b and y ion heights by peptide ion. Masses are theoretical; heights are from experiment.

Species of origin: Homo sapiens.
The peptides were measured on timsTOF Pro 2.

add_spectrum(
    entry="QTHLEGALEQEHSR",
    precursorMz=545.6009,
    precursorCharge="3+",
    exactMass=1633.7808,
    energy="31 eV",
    mzs=[262.151, 328.659, 367.172, 369.182, 393.180, 399.210, 449.723, 480.257, 490.246, 513.752, 528.253, 578.273, 609.299, 634.815, 656.311, 666.321, 703.345, 737.358, 785.354, 850.442, 898.438, 969.475, 979.484, 1026.496, 1107.543, 1155.539, 1268.623],
    intensities=[171, 384, 78, 123, 168, 507, 119, 138, 239, 365, 988, 209, 261, 294, 999, 444, 149, 377, 824, 250, 104, 41, 186, 276, 86, 171, 89],
    ion=["y2", "y5(2+)", "b3", "b7(2+)", "y6(2+)", "y3", "y7(2+)", "b4", "b9(2+)", "y9(2+)", "y4", "y10(2+)", "b5", "y11(2+)", "y5", "b6", "y12(2+)", "b7", "y6", "b8", "y7", "y8", "b9", "y9", "b10", "y10", "y11"]
)

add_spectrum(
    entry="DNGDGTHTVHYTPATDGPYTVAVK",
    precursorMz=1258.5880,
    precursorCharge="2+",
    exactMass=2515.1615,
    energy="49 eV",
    mzs=[777.451, 834.472, 1197.492, 1298.540, 1482.747],
    intensities=[423, 884, 423, 384, 999],
    ion=["y7", "y8", "b11", "b12", "y14"]
)

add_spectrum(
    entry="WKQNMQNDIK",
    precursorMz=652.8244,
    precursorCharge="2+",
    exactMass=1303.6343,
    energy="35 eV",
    mzs=[315.182, 557.283, 617.325, 748.366, 862.409, 990.467, 1045.452, 1118.562],
    intensities=[999, 396, 872, 476, 714, 619, 491, 412],
    ion=["b2", "b4", "y5", "y6", "y7", "y8", "b8", "y9"]
)

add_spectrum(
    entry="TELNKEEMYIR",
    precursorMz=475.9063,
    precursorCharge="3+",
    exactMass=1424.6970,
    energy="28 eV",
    mzs=[288.203, 451.266, 484.747, 541.769, 582.307, 586.320, 598.311, 662.832, 711.349, 715.362, 840.392, 968.487, 1082.530],
    intensities=[384, 416, 519, 328, 663, 80, 320, 168, 999, 88, 344, 80, 184],
    ion=["y2", "y3", "y7(2+)", "y8(2+)", "y4", "b5", "y9(2+)", "y10(2+)", "y5", "b6", "y6", "y7", "y8"]
)

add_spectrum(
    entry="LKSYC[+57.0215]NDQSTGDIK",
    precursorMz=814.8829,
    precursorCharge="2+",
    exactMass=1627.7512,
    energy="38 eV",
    mzs=[329.218, 432.245, 492.282, 533.293, 881.382, 977.453, 1009.441, 1137.484, 1197.521, 1300.547, 1369.569, 1387.579],
    intensities=[276, 434, 289, 920, 999, 683, 171, 197, 368, 131, 579, 329],
    ion=["b3", "y4", "b4", "y5", "b7", "y9", "b8", "y10", "b10", "y11", "b12", "y12"]
)